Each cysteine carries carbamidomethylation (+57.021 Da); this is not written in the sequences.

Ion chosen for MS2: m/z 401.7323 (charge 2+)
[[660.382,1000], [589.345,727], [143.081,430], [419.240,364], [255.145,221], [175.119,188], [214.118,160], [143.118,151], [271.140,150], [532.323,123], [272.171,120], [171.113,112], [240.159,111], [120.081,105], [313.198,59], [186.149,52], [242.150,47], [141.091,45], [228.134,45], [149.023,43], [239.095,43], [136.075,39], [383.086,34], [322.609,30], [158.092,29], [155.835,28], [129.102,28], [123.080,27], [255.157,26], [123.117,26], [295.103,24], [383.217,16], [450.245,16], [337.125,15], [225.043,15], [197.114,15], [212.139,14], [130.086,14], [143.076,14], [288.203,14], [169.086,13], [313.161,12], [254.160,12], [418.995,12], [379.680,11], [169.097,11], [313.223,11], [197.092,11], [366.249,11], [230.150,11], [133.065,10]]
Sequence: (carb)-VAGIFPR
Certainty: 85%
Competing matches: anything else (prob. 15%)
Modifications: carbamylation on the N-terminus | Calculated mass: 801.4497 Da | Mass error: +0.4 ppm | Intensity explained: 81% | Bonds covered: 6 of 6 | Protein match: Putative lipid scramblase CLPTM1 (CLPTM1, O96005) | Location: 448-454 | Neutral mass: 801.450 Da
Interpreted peaks:
120.081 imm(F)
143.081 b1+
143.118 int(GI-CO)
158.092 y1-NH3+
171.113 int(GI)
175.119 y1+
214.118 b2+
242.150 int(AGI)
254.160 y2-H2O+
255.145 y2-NH3+
271.140 b3+
272.171 y2+
419.240 y3+
532.323 y4+
589.345 y5+
660.382 y6+

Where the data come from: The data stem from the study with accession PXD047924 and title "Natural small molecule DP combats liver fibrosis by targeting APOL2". Organism(s): Homo sapiens. Sample details: strain: LX-2; material: hepatic stellate cells (live-cell labeling); comparison: 20 µM DP-PT probe versus 20 µM DP-PT probe plus 100 µM DP. The protease used was trypsin. Spectra from Q Exactive, fragmentation method HCD.